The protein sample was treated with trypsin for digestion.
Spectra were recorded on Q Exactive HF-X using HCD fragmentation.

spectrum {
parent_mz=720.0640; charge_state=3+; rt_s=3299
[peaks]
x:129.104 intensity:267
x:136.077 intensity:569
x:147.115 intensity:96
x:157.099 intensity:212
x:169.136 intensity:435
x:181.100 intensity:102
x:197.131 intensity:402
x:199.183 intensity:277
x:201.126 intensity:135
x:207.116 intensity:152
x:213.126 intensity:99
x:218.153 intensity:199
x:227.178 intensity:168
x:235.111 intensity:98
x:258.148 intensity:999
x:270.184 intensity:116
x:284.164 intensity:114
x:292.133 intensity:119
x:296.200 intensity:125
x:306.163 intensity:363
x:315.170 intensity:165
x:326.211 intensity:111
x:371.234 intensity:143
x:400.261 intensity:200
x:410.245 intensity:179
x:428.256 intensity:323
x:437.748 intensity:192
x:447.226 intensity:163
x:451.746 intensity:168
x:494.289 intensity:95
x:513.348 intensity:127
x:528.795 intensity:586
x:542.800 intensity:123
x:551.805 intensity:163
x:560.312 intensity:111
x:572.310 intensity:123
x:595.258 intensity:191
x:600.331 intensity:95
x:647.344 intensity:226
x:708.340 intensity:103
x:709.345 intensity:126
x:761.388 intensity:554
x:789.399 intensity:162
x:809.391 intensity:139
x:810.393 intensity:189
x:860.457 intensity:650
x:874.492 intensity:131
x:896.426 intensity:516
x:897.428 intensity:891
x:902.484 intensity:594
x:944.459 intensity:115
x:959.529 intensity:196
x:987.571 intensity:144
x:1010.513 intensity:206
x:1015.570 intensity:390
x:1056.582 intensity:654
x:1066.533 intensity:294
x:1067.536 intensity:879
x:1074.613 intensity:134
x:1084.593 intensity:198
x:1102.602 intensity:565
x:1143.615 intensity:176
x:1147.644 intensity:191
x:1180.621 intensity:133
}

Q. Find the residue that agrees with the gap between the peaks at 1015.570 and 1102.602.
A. The step is 87.032; serine (S) has residue mass 87.032 and matches it.

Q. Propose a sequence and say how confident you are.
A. {"YSDRPIGLLSPVVNSINDAK": "secure, 99%"}

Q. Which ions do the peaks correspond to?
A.
129.104,y1-H2O
136.077,Y immonium
147.115,y1
169.136,int. PV-CO
197.131,int. PV
199.183,int. LL-CO
201.126,y2-NH3
218.153,y2
227.178,int. LL
284.164,int. SPV
296.200,int. PVV
315.170,y3-H2O
410.245,int. PVVN
447.226,y4
451.746,b8^2
528.795,y10^2
542.800,b10-H2O^2
551.805,b10^2
560.312,y5
572.310,y11^2
600.331,b11^2
647.344,y6
761.388,y7
789.399,b7
860.457,y8
874.492,a8
902.484,b8
959.529,y9
987.571,a9
1015.570,b9
1056.582,y10
1074.613,a10
1084.593,b10-H2O
1102.602,b10
1143.615,y11
Probable co-eluting peptide: SGLLGLSTISSDMR (2+), giving b3 258.148, y2 306.163, b4 371.234, b5 428.256, y5 595.258, y6 708.340, y7 809.391, y8 896.426, y10 1066.533